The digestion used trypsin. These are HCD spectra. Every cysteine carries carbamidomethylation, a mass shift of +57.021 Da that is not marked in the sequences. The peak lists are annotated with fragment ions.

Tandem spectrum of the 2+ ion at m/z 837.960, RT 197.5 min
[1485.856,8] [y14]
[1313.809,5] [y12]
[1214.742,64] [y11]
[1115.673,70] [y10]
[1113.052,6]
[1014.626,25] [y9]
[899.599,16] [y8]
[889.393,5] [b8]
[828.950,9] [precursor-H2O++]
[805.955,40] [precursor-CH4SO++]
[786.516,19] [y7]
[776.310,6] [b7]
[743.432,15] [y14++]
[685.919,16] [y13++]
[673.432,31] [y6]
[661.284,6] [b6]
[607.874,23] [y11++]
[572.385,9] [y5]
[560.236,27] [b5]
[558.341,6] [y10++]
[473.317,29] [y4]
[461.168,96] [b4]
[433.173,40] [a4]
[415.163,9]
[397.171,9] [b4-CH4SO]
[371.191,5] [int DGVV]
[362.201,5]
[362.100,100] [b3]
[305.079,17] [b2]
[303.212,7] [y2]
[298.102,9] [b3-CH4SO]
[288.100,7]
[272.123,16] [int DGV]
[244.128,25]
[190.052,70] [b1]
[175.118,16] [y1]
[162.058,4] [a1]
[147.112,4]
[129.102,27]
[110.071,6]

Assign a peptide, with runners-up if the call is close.
(ac)-M(ox)DGVVTDLITVGLKR, very high, 99%

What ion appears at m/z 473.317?
At m/z 473.317 the ion is y4, which denotes the last 4 residues (GLKR), charge 1+.

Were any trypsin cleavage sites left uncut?
The number of missed sites is 1: after K14.

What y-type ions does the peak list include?
y1, y2, y4, y5, y6, y7, y8, y9, y10, y11, y12, y13 and y14.